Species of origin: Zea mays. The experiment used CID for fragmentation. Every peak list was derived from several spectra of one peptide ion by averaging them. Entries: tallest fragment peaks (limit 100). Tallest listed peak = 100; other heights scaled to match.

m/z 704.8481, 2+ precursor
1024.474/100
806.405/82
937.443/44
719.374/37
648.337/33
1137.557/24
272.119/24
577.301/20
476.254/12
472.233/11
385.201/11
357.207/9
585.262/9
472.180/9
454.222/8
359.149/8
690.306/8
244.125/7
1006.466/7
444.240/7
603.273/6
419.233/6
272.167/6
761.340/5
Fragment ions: y2 (272.167); y3 (419.233); y4 (476.254); y5 (577.301); y6 (648.337); y7 (719.374); y8 (806.405); y9 (937.443); y10 (1024.474); y11 (1137.557); b3 (272.119); b4 (385.201); b5 (472.233); b6 (603.273); b7 (690.306); b8 (761.340); y10-H2O (1006.466); b5-H2O (454.222); b6-H2O (585.262); a3 (244.125); a4 (357.207); a5 (444.240)
Peptide matches:
1. N[+0.9840]GVISMSAATGFPR (near certain)
Calculated monoisotopic mass: 1407.6817 Da; Intensity explained: 97%; Cleavages seen: 10 of 13